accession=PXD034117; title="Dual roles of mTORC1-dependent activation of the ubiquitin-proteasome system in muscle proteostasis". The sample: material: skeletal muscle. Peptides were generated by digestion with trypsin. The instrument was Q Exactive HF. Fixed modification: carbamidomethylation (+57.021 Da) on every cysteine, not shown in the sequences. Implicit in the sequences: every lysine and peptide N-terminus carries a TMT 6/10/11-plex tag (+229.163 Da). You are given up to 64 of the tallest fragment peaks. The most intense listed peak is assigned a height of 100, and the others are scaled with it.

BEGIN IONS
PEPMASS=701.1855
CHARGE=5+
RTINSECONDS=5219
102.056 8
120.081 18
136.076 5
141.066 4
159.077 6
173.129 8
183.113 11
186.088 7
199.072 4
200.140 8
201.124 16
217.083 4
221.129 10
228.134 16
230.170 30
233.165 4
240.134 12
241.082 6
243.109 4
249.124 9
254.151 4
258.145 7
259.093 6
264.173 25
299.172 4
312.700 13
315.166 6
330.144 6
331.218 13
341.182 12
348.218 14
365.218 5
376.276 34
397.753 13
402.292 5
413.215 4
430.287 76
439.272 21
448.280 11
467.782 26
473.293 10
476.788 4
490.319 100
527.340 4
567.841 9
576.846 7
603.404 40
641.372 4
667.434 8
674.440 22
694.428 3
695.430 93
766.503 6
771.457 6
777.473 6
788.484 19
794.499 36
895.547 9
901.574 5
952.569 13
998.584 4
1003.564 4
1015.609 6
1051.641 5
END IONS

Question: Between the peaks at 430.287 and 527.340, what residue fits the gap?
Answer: A difference of 97.053 is observed; it matches proline (P), residue mass 97.053.

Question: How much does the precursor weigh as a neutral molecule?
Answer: From (m/z − 1.00728) × 5 we get 3500.891 Da.

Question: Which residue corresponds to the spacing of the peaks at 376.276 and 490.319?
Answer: Measured gap 114.043 versus residue mass 114.043: a match to asparagine (N).

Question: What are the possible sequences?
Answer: {"TVPPAVTGVTFLSGGQSEEEASINLNAINK": 0.99}

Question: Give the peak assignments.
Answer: [(102.06, "imm(E)"), (120.08, "imm(F)"), (141.07, "int. TG-H2O"), (159.08, "int. TG"), (173.13, "int. VT-CO"), (183.11, "int. VT-H2O"), (186.09, "int. GQ"), (199.07, "int. SE-H2O"), (200.14, "int. IN-CO"), (201.12, "int. VT"), (217.08, "int. SE"), (221.13, "int. TF-CO"), (228.13, "int. IN"), (230.17, "cleaved tag"), (240.13, "int. VTG-H2O"), (241.08, "int. EE-H2O"), (243.11, "int. GGQ"), (249.12, "int. TF"), (258.15, "int. VTG"), (259.09, "int. EE"), (299.17, "int. LNA"), (315.17, "int. SIN"), (330.14, "int. SGGQ"), (331.22, "b1"), (365.22, "int. VPPA"), (376.28, "y1"), (402.29, "a2"), (413.22, "int. NLNA"), (430.29, "b2"), (473.29, "y2-NH3"), (490.32, "y2"), (527.34, "b3"), (603.40, "y3"), (667.43, "a5"), (674.44, "y4"), (695.43, "b5"), (766.50, "a6"), (771.46, "y5-NH3"), (788.48, "y5"), (794.50, "b6"), (895.55, "b7"), (901.57, "y6"), (952.57, "b8"), (998.58, "y7-NH3"), (1015.61, "y7"), (1051.64, "b9")]

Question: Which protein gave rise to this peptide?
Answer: Fructose-bisphosphate aldolase A (Aldoa, P05064), residues 260 to 289.

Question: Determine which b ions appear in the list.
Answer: b1, b2, b3, b5, b6, b7, b8 and b9.